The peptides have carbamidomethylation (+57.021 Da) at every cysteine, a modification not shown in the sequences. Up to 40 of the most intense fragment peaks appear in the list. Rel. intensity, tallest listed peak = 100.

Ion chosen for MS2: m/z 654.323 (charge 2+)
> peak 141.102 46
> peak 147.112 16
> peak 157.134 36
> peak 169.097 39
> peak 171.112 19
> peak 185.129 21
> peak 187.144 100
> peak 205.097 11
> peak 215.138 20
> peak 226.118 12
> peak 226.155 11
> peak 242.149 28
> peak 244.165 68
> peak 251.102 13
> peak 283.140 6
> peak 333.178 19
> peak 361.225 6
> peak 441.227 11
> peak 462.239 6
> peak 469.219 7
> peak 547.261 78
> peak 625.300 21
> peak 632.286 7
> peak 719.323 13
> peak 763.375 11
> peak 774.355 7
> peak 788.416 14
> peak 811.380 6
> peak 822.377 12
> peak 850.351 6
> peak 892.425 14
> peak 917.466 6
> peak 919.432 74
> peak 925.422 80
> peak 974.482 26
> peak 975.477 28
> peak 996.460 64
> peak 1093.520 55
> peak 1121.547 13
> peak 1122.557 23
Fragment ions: 141.102 = int(PA-CO), 147.112 = y1, 169.097 = int(PA), 187.144 = a2, 215.138 = b2, 226.118 = int(PAG), 226.155 = y2-H2O, 244.165 = y2, 251.102 = int(YS), 283.140 = int(PAGG), 462.239 = y4, 469.219 = int(PAGGW), 547.261 = y10²⁺, 625.300 = y5, 632.286 = int(PAGGWY), 811.380 = y6, 925.422 = y8, 996.460 = y9, 1093.520 = y10
Ranked matches: {"TLPAGGWYSMPK": "90%"}
Modified residues: none
Molecular formula: C61H90N14O16S
Calculated monoisotopic mass: 1306.6380 Da
Cleavages seen: 8 of 11
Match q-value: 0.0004
Order not fixed by the main ion series: T1-L2, S9-M10
Looks chimeric with: AIFGEGDALVADK [z=2] - 185.129 = b2, 333.178 = y3, 788.416 = y8, 974.482 = y10, 1121.547 = y11

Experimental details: Peptides were generated by digestion with trypsin. Fragment ions were generated by HCD.